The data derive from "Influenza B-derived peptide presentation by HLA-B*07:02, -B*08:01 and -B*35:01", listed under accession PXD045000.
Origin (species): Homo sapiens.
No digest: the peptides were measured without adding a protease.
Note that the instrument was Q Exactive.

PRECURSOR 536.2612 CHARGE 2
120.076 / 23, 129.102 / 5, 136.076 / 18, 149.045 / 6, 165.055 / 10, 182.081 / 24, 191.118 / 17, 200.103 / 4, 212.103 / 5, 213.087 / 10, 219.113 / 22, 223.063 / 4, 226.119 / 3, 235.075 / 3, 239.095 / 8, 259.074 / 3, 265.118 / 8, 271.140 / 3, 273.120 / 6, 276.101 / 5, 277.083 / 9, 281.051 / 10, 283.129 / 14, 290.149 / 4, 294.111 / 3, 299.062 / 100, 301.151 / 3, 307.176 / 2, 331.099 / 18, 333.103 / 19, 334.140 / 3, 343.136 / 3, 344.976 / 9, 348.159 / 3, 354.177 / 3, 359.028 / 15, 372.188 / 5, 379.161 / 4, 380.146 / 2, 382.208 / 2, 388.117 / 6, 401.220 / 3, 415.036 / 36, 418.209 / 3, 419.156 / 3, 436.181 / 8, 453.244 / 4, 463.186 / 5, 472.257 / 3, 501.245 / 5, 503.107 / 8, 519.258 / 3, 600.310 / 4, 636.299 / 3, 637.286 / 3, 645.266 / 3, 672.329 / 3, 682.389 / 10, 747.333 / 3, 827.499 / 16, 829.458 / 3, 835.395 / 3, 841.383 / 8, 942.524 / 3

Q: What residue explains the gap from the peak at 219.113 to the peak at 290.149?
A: Here the gap is 71.036, a match for alanine (A) with its residue mass of 71.037.

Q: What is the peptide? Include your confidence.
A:
* FAAQTVGNTY - confident

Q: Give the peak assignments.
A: 182.081 y1 | 219.113 b2 | 136.076 imm Y | 191.118 a2 | 283.129 y2 | 265.118 y2-H2O | 436.181 y4-H2O | 273.120 int(GNT) | 501.245 b5-H2O | 372.188 int(AAQT) | 290.149 b3 | 600.310 b6-H2O | 379.161 y3-H2O | 636.299 y6-H2O | 418.209 b4 | 301.151 int(AQT) | 519.258 b5 | 637.286 y6-NH3 | 271.140 int(AAQ) | 835.395 y8-H2O | 380.146 y3-NH3